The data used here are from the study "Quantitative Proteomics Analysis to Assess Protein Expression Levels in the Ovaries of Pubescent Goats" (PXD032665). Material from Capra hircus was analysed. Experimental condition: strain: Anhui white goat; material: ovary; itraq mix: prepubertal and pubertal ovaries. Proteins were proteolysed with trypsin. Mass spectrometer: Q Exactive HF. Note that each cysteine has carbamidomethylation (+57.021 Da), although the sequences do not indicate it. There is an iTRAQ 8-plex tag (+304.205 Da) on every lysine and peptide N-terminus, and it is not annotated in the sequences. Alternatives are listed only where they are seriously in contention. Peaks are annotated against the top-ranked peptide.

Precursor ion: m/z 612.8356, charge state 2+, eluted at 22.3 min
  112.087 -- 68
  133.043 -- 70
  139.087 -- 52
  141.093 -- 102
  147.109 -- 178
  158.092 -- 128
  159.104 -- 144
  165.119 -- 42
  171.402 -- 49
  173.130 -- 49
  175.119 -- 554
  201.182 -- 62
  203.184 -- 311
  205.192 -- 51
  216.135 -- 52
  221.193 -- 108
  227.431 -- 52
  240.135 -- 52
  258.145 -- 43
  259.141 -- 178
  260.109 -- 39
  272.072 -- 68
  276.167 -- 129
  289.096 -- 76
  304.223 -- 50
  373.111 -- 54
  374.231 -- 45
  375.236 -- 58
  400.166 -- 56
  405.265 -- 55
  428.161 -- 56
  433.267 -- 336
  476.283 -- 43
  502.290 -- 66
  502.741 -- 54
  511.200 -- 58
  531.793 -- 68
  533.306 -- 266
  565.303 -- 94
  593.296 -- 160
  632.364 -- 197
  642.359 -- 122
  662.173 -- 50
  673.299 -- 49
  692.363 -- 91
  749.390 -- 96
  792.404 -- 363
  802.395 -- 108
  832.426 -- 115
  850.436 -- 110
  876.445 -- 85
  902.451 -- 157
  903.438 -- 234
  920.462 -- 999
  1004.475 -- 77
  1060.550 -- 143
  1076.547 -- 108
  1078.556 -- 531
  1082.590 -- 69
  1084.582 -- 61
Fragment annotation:
ion	m/z
y1	175.119
y2	276.167
y3	375.236
y4	476.283
y5	533.306
y6	632.364
y7	792.404
b1	433.267
b2	593.296
b3	692.363
b4	749.390
b5	850.436
y1-NH3	158.092
y2-NH3	259.141
b5-H2O	832.426
a2	565.303
internal VGT-H2O	240.135
internal VGT	258.145
R-NH3 immonium	112.087
C(cam) immonium	133.043
Candidate peptides: {"QCVGTVTR": "99%"}
Molecular formula: C43[13C]7H89N16[15N]O16S; Bonds covered: 7 of 7; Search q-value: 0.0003; Measured neutral mass: 1223.657 Da